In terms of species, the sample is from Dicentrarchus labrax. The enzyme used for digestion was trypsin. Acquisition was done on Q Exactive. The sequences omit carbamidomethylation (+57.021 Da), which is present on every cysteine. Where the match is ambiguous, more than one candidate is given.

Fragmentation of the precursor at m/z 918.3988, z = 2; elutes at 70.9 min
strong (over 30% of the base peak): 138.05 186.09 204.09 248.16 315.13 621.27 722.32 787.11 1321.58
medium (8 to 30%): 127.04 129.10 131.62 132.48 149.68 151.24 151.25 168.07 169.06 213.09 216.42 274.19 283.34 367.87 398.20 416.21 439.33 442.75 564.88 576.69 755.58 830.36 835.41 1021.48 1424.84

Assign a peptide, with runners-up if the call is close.
NAEEAGDQWLTEEDTK
Conf.: 0.99

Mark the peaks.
[(129.10, "y1-18"), (169.06, "b2-17"), (186.09, "b2"), (248.16, "y2"), (315.13, "b3"), (621.27, "y5"), (722.32, "y6"), (835.41, "y7"), (1021.48, "y8"), (1321.58, "y11")]

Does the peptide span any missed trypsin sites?
There are none.

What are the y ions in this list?
y2, y5, y6, y7, y8 and y11.

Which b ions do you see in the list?
b2 and b3.